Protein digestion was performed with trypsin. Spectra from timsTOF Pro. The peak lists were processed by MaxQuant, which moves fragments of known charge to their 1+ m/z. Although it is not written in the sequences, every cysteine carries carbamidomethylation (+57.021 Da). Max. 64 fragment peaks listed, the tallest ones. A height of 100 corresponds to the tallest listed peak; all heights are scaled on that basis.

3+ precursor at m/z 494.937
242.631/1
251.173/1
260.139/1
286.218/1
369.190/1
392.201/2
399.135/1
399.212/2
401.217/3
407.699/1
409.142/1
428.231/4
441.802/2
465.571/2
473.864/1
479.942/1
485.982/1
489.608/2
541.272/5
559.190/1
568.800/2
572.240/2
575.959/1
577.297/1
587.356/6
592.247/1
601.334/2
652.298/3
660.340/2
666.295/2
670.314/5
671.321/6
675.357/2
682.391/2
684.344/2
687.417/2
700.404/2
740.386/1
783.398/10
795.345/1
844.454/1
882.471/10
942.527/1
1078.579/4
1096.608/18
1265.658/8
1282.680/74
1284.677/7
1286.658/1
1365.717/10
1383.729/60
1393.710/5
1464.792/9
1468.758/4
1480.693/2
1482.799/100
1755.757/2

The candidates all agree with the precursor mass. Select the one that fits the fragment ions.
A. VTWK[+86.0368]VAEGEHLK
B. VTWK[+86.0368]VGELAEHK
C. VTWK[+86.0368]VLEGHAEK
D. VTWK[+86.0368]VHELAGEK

C (VTWK[+86.0368]VLEGHAEK). The counts of b and y ions that match are 8 for A, 9 for B, 13 for C and 8 for D.

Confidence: 90%
Ions assigned: 242.631 is y4^2 | 369.190 is b3-18 | 392.201 is y7^2 | 401.217 is int. WK[+86.0368] | 428.231 is y10^3 | 541.272 is y5 | 568.800 is b9^2 | 601.334 is b4 | 652.298 is y6-18 | 660.340 is b11-17^2 | 670.314 is y6 | 682.391 is b5-18 | 700.404 is b5 | 783.398 is y7 | 882.471 is y8 | 942.527 is b7 | 1078.579 is y9-18 | 1096.608 is y9 | 1265.658 is y10-17 | 1282.680 is y10 | 1365.717 is y11-18 | 1383.729 is y11 | 1482.799 is precursor